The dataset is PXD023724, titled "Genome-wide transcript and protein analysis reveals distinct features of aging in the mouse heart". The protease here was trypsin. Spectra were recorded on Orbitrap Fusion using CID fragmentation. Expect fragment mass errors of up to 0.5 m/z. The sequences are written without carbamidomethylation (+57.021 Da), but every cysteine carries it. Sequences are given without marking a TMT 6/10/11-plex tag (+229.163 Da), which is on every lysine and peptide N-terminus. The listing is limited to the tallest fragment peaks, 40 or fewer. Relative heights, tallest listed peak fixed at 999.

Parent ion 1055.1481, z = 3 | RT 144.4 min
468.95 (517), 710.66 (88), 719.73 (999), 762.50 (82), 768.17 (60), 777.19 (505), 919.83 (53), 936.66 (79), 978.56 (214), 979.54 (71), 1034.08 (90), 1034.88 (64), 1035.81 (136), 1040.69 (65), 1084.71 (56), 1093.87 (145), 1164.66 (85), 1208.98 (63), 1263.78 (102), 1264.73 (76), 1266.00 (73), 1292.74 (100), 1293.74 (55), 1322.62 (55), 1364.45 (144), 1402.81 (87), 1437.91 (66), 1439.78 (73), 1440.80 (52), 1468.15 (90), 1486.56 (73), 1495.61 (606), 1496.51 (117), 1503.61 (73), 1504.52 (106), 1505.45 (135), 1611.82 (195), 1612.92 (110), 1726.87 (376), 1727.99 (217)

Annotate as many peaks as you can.
y7++ at 468.95 | y12-H2O++ at 710.66 | y12++ at 719.73 | y13-H2O++ at 768.17 | y13++ at 777.19 | b6 at 978.56 | b6 isotope at 979.54 | y19-H2O++ at 1084.71 | y19++ at 1093.87 | b7 at 1164.66 | y21++ at 1208.98 | y22++ at 1266.00 | b9 at 1292.74 | b22++ at 1364.45 | b10 at 1439.78 | b10 isotope at 1440.80 | b24++ at 1495.61 | b12 at 1611.82 | b12 isotope at 1612.92 | b13 at 1726.87 | b13 isotope at 1727.99

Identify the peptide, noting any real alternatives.
MCINTEWGAFGDDGSLEDIRTEFDR
Estimated probability: 99%

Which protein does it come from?
Hexokinase-1 (Hk1, P17710), residues 311 to 335.